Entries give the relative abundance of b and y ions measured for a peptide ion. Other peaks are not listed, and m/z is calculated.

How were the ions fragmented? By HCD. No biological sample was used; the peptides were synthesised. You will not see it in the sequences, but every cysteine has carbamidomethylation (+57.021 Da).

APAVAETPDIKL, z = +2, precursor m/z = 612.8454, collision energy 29
132.102;0.01[y1] 169.097;0.71[b2] 240.134;0.82[b3] 260.197;0.47[y2] 339.203;0.64[b4] 373.281;0.44[y3] 410.240;0.21[b5] 488.308;0.02[y4]
493.282;0.02[y9++] 539.282;0.14[b6] 547.298;0.01[b11++] 577.327;0.71[y11++] 585.361;0.39[y5] 640.330;0.19[b7] 686.408;0.26[y6] 737.383;0.01[b8]
815.451;0.28[y7] 852.410;0.23[b9] 886.488;1.00[y8] 965.494;0.17[b10] 985.556;0.37[y9] 1056.594;0.44[y10] 1153.646;0.03[y11]

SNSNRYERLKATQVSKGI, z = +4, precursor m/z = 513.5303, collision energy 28
132.102;0.39[y1] 189.123;0.32[y2] 202.082;0.26[b2] 252.163;0.11[y5++] 316.192;0.11[y6++] 317.218;0.18[y3] 366.716;0.10[y7++] 400.919;0.11[y11+++]
404.250;0.82[y4] 440.565;0.06[b11+++] 474.248;0.21[b12+++] 503.319;1.00[y5] 504.236;0.13[b8++] 516.934;0.34[b13+++] 549.957;0.16[b14+++] 617.346;0.48[y16+++]
621.666;0.58[b16+++] 624.826;0.19[b10++] 631.377;0.26[y6] 640.673;0.77[b17+++] 655.361;0.18[y17+++] 660.344;0.39[b11++] 710.868;0.29[b12++] 774.898;0.39[b13++]
824.432;0.27[b14++] 867.948;0.23[b15++]

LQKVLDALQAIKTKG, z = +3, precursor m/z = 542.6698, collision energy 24
204.134;0.02[y2] 242.150;0.48[b2] 305.182;0.05[y3] 309.203;0.05[y6++] 370.245;0.05[b3] 373.232;0.14[y7++] 384.734;0.07[b7++] 433.277;0.09[y4]
441.276;0.11[b8++] 465.293;0.11[y9++] 469.313;0.09[b4] 505.306;0.25[b9++] 522.806;0.07[y10++] 540.824;0.07[b10++] 546.361;0.14[y5] 579.348;0.20[y11++]
582.397;0.05[b5] 617.398;0.27[y6] 628.882;0.39[y12++] 692.930;1.00[y13++] 697.424;0.05[b6] 711.938;0.02[b13++] 745.457;0.16[y7] 756.959;0.07[y14++]
768.461;0.16[b7] 881.545;0.09[b8]

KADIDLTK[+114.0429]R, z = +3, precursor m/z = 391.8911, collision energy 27
175.119;0.17[y1] 200.139;0.04[b2] 259.656;0.07[y3++] 272.142;0.03[b5++] 315.166;0.16[b3] 316.198;0.06[y4++] 379.208;0.02[b7++] 417.257;0.54[y2]
428.250;0.27[b4] 518.305;0.98[y3] 543.277;1.00[b5] 631.389;0.23[y4] 656.361;0.17[b6] 757.409;0.02[b7]

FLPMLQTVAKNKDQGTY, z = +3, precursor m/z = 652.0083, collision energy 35
182.081;0.85[y1] 261.160;0.70[b2] 283.129;0.30[y2] 358.213;0.02[b3] 468.209;0.16[y4] 477.238;0.07[y8++] 512.757;0.06[y9++] 562.291;0.04[y10++]
612.815;0.17[y11++] 622.347;0.10[b11++] 676.844;0.15[y12++] 711.331;0.22[y6] 733.386;0.72[y13++] 798.906;0.47[y14++] 825.374;0.42[y7] 847.433;1.00[y15++]
953.469;0.37[y8] 1024.506;0.59[y9] 1123.574;0.21[y10] 1224.622;0.37[y11] 1352.680;0.11[y12] 1465.765;0.09[y13]

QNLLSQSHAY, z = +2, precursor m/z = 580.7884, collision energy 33
182.081;0.14[y1] 243.109;0.36[b2] 253.118;0.05[y2] 356.193;0.23[b3] 390.177;0.28[y3] 454.733;0.02[b8++] 469.277;0.02[b4] 477.209;0.26[y4]
490.251;0.06[b9++] 605.268;0.12[y5] 692.300;1.00[y6] 805.384;0.50[y7] 918.468;0.22[y8] 1032.511;0.06[y9]

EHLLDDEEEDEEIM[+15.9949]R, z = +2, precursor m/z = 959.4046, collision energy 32
175.119;0.08[y1] 267.109;1.00[b2] 322.154;0.03[y2] 380.193;0.76[b3] 435.238;0.04[y3] 493.277;0.05[b4] 564.281;0.03[y4] 608.304;0.04[b5]
693.324;0.07[y5] 723.331;0.04[b6] 808.351;0.04[y6] 852.373;0.02[b7] 894.883;0.03[y14++] 937.393;0.05[y7] 981.416;0.02[b8] 1066.436;0.05[y8]
1195.478;0.05[y9] 1225.485;0.02[b10] 1310.505;0.07[y10] 1354.528;0.01[b11] 1425.532;0.14[y11] 1538.616;0.11[y12] 1651.700;0.08[y13]

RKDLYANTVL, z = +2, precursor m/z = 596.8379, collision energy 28
132.102;0.06[y1] 231.170;0.23[y2] 332.218;0.03[y3] 400.230;0.06[b3] 431.233;0.08[b7++] 481.756;0.95[b8++] 513.314;0.09[b4] 517.298;1.00[y5]
531.291;0.89[b9++] 676.378;0.19[b5] 747.415;0.19[b6] 861.458;0.25[b7] 962.505;0.44[b8] 1061.574;0.09[b9]

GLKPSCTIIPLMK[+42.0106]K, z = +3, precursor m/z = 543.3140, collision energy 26
147.113;0.01[y1] 171.113;0.03[b2] 299.208;0.01[b3] 317.218;0.05[y2] 329.701;0.35[y5++] 372.689;0.04[b7++] 386.243;0.05[y6++] 429.231;0.04[b8++]
448.259;0.08[y3] 561.343;0.05[y4] 616.841;0.01[y10++] 643.323;0.03[b6] 658.396;1.00[y5] 744.371;0.21[b7] 771.480;0.18[y6] 857.455;0.40[b8]
970.539;0.09[b9]

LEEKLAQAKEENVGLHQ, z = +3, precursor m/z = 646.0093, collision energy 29
147.076;1.00[y1] 243.134;0.94[b2] 284.135;0.97[y2] 372.177;0.18[b3] 397.219;0.12[y3] 454.241;0.48[y4] 500.271;0.12[b4] 506.295;0.08[b9++]
527.270;0.18[y9++] 553.309;0.29[y5] 562.788;0.17[y10++] 570.817;0.09[b10++] 613.356;0.29[b5] 626.818;0.15[y11++] 635.338;0.17[b11++] 662.336;0.41[y12++]
667.352;0.26[y6] 684.393;0.18[b6] 692.359;0.08[b12++] 718.878;0.42[y13++] 770.404;0.20[b14++] 782.926;0.27[y14++] 796.395;0.27[y7] 812.451;0.17[b7]
826.946;0.17[b15++] 847.447;0.58[y15++] 883.488;0.20[b8] 895.476;0.11[b16++] 911.968;0.15[y16++] 925.437;0.42[y8] 1053.532;0.12[y9] 1124.569;0.12[y10]

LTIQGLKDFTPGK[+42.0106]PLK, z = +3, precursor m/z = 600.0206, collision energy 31
147.113;0.07[y1] 215.139;0.24[b2] 260.197;0.02[y2] 341.218;0.49[y6++] 357.250;0.38[y3] 391.742;0.02[y7++] 435.258;0.02[b8++] 456.282;0.01[b4]
513.303;0.03[b5] 527.355;0.04[y4] 584.377;0.13[y5] 586.837;0.06[y10++] 671.890;0.12[y12++] 681.429;1.00[y6] 735.919;0.13[y13++] 782.477;0.11[y7]
792.461;0.22[y14++] 842.985;0.17[y15++] 869.509;0.08[b8] 929.545;0.07[y8] 1016.578;0.07[b9] 1044.572;0.12[y9] 1117.625;0.03[b10] 1172.667;0.06[y10]
1342.773;0.04[y12]

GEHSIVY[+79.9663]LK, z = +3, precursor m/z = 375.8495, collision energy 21
147.113;0.09[y1] 260.197;0.14[y2] 262.627;0.02[b5++] 301.651;0.16[y4++] 312.161;0.02[b6++] 324.130;0.02[b3] 411.162;0.07[b4] 470.239;0.05[y7++]
503.227;1.00[y3] 524.246;0.23[b5] 534.760;0.01[y8++] 602.295;0.40[y4] 623.315;0.06[b6]

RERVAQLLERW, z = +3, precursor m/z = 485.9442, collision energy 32
205.097;0.27[y1] 221.630;0.32[b3++] 286.151;0.09[b2] 302.166;0.06[y4++] 306.682;0.16[b5++] 361.198;0.48[y2] 370.712;0.26[b6++] 427.254;0.27[b7++]
483.796;0.55[b8++] 490.241;0.50[y3] 548.317;1.00[b9++] 585.841;0.19[y9++] 603.325;0.95[y4] 612.358;0.26[b5] 650.362;0.19[y10++] 716.409;0.73[y5]
844.468;0.21[y6] 915.505;0.16[y7] 1014.573;0.15[y8]

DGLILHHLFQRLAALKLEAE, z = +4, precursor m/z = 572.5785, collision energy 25
148.060;0.12[y1] 173.056;0.07[b2] 286.140;0.22[b3] 399.224;0.10[b4] 450.259;0.07[b8++] 501.296;0.05[y13+++] 523.793;0.02[b9++] 546.982;0.07[y14+++]
557.335;0.02[y10++] 566.998;0.12[b15+++] 592.669;0.17[y15+++] 630.363;0.66[y16+++] 668.058;1.00[y17+++] 690.405;0.05[b18+++] 694.898;0.07[y12++] 705.753;0.27[y18+++]
714.084;0.05[b19+++] 724.760;0.10[y19+++] 751.440;0.05[y13++] 793.452;0.05[b14++] 819.970;0.05[y14++]